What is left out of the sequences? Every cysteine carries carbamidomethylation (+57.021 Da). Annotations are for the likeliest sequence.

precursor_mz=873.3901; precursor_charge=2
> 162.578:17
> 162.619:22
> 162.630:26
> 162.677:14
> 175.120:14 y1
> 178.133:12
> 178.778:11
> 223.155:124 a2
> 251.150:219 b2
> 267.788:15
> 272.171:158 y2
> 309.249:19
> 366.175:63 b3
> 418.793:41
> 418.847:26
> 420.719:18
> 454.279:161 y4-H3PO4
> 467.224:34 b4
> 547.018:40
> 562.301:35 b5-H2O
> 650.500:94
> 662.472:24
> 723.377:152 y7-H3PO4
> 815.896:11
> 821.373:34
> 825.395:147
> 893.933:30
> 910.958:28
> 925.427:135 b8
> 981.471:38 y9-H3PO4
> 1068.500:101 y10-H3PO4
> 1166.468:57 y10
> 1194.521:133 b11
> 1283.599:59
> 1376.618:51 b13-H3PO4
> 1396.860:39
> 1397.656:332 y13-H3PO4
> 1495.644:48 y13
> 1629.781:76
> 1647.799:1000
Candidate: HLDTLSEEPGDLS[+79.9663]PR 0.99
Modified residues: phosphorylation on S13; Molecular formula: C70H113N20O30P; Monoisotopic mass: 1744.7669 Da; Precursor mass error: -0.7 ppm; Matched intensity: 51%; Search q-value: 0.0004; Measured neutral mass: 1744.766 Da; Order not shown by the fragments: H1-L2, S6-E8, P9-D11, L12-S13

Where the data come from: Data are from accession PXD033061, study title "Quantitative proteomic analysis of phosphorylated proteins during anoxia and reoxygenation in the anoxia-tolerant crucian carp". Taxon: Carassius carassius. Conditions of this sample: material: brain; extract: phosphopeptides (TiO2 enrichment). The digest was prepared with trypsin. Spectra from Q Exactive.